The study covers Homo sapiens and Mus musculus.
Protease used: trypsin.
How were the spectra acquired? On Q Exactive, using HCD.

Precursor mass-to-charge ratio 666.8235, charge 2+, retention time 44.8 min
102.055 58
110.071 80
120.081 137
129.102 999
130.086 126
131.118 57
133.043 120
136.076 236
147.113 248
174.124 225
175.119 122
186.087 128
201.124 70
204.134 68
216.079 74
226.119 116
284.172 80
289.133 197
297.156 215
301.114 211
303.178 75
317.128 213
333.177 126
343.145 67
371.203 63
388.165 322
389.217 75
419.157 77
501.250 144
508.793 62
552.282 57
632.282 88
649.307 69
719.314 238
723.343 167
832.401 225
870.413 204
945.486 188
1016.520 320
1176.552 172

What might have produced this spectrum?
[+57.0215]-VC[+57.0215]ALLSC[+57.0215]TSHK (0.90)

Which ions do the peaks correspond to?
{"y1": 147.113, "y2": 284.172, "y3": 371.203, "y5": 632.282, "y6": 719.314, "y7": 832.401, "y8": 945.486, "y9": 1016.520, "y10": 1176.552, "b2": 317.128, "b3": 388.165, "b4": 501.250, "y1-17": 130.086, "a1": 129.102, "a2": 289.133, "internal LS": 201.124, "imm H": 110.071, "imm C(cam)": 133.043}

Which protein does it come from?
Aldo-keto reductase family 1 member B1 (AKR1B1, P15121, Homo sapiens), residues 298 to 308.